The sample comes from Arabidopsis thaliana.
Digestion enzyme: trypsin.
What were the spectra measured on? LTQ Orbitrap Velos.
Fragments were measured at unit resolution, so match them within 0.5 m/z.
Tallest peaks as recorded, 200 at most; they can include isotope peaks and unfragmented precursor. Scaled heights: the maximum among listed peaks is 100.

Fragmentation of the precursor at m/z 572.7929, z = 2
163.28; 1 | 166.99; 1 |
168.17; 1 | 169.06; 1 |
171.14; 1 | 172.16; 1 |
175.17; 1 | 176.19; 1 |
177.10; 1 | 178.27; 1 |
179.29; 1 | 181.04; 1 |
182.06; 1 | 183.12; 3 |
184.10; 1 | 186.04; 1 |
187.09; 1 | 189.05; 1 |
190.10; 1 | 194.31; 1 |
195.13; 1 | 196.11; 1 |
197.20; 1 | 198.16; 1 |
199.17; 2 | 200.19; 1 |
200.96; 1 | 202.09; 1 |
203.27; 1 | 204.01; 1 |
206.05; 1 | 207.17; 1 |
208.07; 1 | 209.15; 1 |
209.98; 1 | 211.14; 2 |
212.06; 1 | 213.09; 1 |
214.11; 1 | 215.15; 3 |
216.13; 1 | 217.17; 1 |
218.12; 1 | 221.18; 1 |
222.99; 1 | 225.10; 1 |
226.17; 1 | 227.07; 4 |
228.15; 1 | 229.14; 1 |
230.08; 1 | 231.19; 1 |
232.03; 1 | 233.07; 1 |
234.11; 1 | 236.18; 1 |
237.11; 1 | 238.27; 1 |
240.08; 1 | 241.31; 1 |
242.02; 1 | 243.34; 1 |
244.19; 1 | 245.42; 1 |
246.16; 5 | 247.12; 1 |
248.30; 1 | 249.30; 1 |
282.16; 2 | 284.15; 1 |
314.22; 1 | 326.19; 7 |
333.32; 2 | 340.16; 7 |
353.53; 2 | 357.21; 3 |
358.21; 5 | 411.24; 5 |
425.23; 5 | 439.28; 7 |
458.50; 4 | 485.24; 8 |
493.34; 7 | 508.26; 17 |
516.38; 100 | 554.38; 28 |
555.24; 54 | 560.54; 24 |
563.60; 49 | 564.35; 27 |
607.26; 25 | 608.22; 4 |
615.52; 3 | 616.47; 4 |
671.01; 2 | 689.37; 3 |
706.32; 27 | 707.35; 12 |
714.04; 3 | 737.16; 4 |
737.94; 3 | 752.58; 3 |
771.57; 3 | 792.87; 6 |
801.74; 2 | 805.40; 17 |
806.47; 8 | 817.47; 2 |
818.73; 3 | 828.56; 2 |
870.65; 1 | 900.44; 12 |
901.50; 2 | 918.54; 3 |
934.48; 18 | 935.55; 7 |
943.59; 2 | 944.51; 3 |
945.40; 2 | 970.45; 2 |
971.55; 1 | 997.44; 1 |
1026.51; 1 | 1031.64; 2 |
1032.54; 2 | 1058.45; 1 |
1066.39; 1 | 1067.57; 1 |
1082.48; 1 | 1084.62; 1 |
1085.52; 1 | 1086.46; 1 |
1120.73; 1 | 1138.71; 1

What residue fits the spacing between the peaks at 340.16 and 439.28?
The gap is 99.12, which matches valine (V), residue mass 99.07.

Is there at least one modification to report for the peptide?
Modified: yes (carbamidomethylation on C7).

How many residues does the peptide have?
10 residues long.

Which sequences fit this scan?
LPEVVNC[+57.0215]SAR
Est. probability: 99%

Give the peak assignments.
183.12  a2
211.14  b2
246.16  y2
333.32  y3
340.16  b3
411.24  a4
439.28  b4
493.34  y4
516.38  y9^2
563.60  precursor-H2O^2
607.26  y5
608.22  y5 isotope
689.37  y6-NH3
706.32  y6
707.35  y6 isotope
805.40  y7
806.47  y7 isotope
934.48  y8
935.55  y8 isotope
1031.64  y9
1032.54  y9 isotope

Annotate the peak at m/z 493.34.
The ion y4 accounts for m/z 493.34: the last 4 residues (CSAR), charge 1+.

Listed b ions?
b2, b3 and b4.

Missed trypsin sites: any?
Missed cleavages: none.